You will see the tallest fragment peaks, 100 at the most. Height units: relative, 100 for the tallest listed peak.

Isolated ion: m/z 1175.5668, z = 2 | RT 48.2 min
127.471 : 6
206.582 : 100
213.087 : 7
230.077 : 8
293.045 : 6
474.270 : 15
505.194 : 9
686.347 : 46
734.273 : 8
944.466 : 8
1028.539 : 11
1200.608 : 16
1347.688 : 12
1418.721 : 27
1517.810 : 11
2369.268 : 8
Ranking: {"DNPDYEVVAFTATQIPDIEGR": "90%"}
Theoretical neutral mass: 2349.1125 Da; Bonds covered: 9 of 20; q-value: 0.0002; Precursor neutral mass: 2349.119 Da
Assigned peaks: 213.087 (internal PD), 230.077 (b2), 474.270 (y4), 505.194 (internal PDYE), 686.347 (y6), 734.273 (b6), 1028.539 (y9), 1200.608 (y11), 1347.688 (y12), 1418.721 (y13), 1517.810 (y14)

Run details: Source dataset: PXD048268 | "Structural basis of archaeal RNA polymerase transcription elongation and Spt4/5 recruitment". Biological source: Pyrococcus furiosus. Structure-function study of archaeal RNA polymerase and Spt4/5 in Pyrococcus furiosus. Affinity purification-mass spectrometry compared His-tagged RNA polymerase (rpoD-tagged strain) pulldowns with a His-tag-only control strain to identify interacting proteins, four replicates each. The sample: strain: HisOnly; material: His-tag affinity eluate from cell lysate; genotype: plasmid expressing 6xHis-tag only; treatment: pulldown bait: His-tag only (control); time: 12 hours growth; medium: half-strength SME with yeast extract, peptone, pyruvate; setting: 95 °C, anaerobic. The sample was digested using trypsin. Measurements were performed with Q Exactive HF as the instrument.